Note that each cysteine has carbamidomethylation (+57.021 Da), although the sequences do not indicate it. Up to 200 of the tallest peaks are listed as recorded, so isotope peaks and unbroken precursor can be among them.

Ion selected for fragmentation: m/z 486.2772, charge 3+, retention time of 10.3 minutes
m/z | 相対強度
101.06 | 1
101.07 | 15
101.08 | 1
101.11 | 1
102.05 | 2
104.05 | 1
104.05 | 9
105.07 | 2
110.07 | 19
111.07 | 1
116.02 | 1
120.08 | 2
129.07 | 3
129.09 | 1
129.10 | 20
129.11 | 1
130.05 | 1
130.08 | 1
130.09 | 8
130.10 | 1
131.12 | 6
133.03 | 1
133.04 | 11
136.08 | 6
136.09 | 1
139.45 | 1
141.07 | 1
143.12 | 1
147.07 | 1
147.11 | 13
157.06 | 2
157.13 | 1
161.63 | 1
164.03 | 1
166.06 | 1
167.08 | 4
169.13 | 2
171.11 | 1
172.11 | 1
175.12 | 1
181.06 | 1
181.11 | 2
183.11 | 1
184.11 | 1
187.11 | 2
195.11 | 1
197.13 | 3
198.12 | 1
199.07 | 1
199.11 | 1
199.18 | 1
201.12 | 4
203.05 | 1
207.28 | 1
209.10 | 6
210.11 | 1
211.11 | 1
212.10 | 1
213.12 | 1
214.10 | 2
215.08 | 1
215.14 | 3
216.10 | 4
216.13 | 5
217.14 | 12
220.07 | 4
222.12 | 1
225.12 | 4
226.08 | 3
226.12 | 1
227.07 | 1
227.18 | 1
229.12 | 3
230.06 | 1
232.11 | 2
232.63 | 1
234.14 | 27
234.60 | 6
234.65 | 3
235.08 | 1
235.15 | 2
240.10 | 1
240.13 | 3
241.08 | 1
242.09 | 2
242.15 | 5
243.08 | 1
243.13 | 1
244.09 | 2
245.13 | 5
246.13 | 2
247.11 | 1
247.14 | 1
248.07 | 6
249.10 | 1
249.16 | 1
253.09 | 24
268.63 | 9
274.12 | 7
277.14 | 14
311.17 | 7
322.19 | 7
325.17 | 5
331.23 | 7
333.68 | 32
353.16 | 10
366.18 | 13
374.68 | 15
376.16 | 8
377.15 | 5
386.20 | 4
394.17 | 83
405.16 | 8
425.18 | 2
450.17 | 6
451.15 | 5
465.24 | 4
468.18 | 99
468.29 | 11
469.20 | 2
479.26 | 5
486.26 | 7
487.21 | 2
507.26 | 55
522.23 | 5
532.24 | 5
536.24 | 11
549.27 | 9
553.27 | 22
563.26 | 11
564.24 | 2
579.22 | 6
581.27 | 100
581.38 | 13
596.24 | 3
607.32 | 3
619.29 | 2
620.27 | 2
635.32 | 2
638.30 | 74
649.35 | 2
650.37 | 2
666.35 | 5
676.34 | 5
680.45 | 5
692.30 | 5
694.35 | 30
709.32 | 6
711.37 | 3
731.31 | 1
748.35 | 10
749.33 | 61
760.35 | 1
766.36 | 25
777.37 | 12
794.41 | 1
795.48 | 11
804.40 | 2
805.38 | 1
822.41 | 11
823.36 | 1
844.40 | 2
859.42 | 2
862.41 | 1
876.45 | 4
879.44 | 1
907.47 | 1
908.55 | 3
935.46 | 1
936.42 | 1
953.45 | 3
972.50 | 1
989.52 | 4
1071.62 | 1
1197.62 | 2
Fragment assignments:
| m/z | ion |
|---|---|
| 101.07 | imm(Q) |
| 101.11 | a1 |
| 102.05 | imm(E) |
| 110.07 | imm(H) |
| 111.07 | imm(H)+i |
| 129.10 | y1-H2O |
| 130.09 | y1-NH3 |
| 136.08 | imm(Y) |
| 147.11 | y1 |
| 240.13 | b2-H2O |
| 331.23 | y3 |
| 386.20 | b3 |
| 468.29 | y4 |
| 532.24 | b4-NH3 |
| 549.27 | b4 |
| 581.38 | y5 |
| 680.45 | y6 |
| 760.35 | b6-NH3 |
| 777.37 | b6 |
| 795.48 | y7 |
| 859.42 | b7-NH3 |
| 876.45 | b7 |
| 908.55 | y8 |
| 972.50 | b8-NH3 |
| 989.52 | b8 |
| 1071.62 | y9 |
| 1197.62 | b10 |
Rank 1: KEQYLDVLHALK - high
Calculated monoisotopic mass: 1455.8086 Da | Precursor error: +0.8 ppm | Share of listed intensity explained: 15% | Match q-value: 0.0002 | Neutral mass: 1455.810 Da

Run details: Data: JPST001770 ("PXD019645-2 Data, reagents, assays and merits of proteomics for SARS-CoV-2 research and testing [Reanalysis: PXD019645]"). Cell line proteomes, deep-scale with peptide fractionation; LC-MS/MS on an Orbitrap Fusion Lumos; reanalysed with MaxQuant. Protein digestion was performed with trypsin. Instrument: Orbitrap Fusion Lumos.